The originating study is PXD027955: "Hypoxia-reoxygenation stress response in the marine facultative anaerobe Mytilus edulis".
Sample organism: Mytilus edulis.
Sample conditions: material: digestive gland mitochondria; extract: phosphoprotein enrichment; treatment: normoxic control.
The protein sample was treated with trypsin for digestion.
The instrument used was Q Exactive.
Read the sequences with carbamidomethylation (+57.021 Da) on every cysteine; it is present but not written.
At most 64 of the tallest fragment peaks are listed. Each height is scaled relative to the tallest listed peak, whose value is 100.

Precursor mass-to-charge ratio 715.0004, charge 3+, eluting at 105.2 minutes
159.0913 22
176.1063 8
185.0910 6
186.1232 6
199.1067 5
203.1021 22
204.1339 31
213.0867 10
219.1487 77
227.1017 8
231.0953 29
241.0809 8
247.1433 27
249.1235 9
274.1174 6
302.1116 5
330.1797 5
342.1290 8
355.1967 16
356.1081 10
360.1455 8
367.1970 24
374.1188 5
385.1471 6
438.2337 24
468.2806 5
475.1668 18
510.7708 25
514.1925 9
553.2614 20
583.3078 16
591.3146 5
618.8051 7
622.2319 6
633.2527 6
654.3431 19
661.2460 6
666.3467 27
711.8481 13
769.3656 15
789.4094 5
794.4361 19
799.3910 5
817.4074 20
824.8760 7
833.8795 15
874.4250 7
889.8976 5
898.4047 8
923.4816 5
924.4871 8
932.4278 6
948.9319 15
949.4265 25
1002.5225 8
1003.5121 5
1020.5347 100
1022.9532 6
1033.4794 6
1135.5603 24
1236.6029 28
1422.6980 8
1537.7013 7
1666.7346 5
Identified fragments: {"204.1339": "y2 +GK", "367.1970": "y3 +Y", "438.2337": "y4 +A", "553.2614": "y5 +D", "666.3467": "y6 +L", "794.4361": "y7 +K", "923.4816": "y8 +E", "1020.5347": "y9 +P", "510.7708": "y9++", "1135.5603": "y10 +D", "1236.6029": "y11 +T", "618.8051": "y11++", "1422.6980": "y12 +W", "711.8481": "y12++", "1537.7013": "y13 +D", "769.3656": "y13++", "833.8795": "y14++ +E", "898.4047": "y15++ +E", "948.9319": "y16++ +T", "247.1433": "b2 +VF", "186.1232": "y2-H2O", "1002.5225": "y9-H2O", "1003.5121": "y9-NH3", "824.8760": "y14-H2O++", "889.8976": "y15-NH3++", "330.1797": "b3-H2O", "219.1487": "a2", "185.0910": "DP-CO internal", "199.1067": "PE-CO internal", "203.1021": "TE-CO internal", "213.0867": "DP internal", "227.1017": "PE internal", "231.0953": "TE internal", "249.1235": "FT internal", "274.1174": "DW-CO internal", "302.1116": "DW internal", "342.1290": "DPE internal", "355.1967": "PEK internal", "356.1081": "EED-H2O internal", "374.1188": "EED internal", "468.2806": "PEKL internal", "475.1668": "TEED internal", "583.3078": "PEKLD internal", "654.3431": "PEKLDA internal", "159.0913": "immonium W", "949.4265": "y16++ isotope"}
Best hit: VFTEEDWTDPEKLDAYGK
Confidence: very strong
Formula: C97H139N21O34; Theoretical neutral mass: 2141.9793 Da; Precursor mass error: +0.0 ppm; Backbone bonds with an ion: 15 of 17; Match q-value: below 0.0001; From protein: NAD-dependent epimerase/dehydratase domain-containing protein (MEDL_32712, A0A8S3SEA7); Residues: 149-166; Protein's organism: Mytilus edulis; Residues whose order the peaks leave open: V1-F2, G17-K18